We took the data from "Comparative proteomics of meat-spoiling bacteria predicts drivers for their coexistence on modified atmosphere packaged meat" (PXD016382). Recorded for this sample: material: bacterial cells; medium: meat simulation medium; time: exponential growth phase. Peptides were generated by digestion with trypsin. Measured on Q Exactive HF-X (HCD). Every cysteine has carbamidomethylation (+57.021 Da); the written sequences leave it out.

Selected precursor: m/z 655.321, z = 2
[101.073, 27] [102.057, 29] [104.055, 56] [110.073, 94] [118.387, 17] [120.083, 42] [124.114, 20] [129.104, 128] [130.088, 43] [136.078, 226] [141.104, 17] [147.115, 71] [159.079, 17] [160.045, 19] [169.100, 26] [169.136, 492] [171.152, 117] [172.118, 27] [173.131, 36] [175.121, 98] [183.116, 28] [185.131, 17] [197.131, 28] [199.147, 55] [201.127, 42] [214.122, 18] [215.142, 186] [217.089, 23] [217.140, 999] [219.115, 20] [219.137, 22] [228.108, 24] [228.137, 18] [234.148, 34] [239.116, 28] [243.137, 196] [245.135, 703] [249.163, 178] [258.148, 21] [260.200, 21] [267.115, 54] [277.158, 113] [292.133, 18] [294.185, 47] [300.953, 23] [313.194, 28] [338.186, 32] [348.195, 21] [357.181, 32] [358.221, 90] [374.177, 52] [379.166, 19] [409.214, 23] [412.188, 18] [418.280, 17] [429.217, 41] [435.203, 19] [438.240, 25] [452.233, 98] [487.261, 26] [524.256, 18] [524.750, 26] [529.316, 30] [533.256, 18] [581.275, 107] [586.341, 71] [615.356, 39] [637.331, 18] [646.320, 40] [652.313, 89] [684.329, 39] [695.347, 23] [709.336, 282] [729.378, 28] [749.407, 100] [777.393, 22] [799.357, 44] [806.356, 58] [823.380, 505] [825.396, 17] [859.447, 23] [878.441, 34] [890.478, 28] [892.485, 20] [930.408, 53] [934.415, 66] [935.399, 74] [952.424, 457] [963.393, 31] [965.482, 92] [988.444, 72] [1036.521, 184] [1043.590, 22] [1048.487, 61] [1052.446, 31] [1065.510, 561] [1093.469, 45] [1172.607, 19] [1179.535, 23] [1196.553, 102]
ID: IMLENGAENYR [confident, 99%]
Monoisotopic mass: 1308.6132 Da | Matched intensity: 62% | Bonds covered: 10 of 10 | Observed mass: 1308.627 Da | Residues whose order the peaks leave open: none
Ions assigned:
- immonium E, 102.057
- immonium M, 104.055
- immonium Y, 136.078
- y(1), 175.121
- int LE-CO, 215.142
- a(2), 217.140
- int LE, 243.137
- b(2), 245.135
- y(2), 338.186
- int LEN, 357.181
- b(3), 358.221
- int MLE, 374.177
- y(3)-NH3, 435.203
- y(3), 452.233
- b(4), 487.261
- y(9)-H2O++, 524.256
- y(9)-NH3++, 524.750
- y(9)++, 533.256
- y(4), 581.275
- precursor-H2O++, 646.320
- y(5), 652.313
- y(6), 709.336
- y(7)-NH3, 806.356
- y(7), 823.380
- y(8)-H2O, 934.415
- y(8)-NH3, 935.399
- y(8), 952.424
- y(9)-NH3, 1048.487
- y(9), 1065.510
- y(10)-NH3, 1179.535
- y(10), 1196.553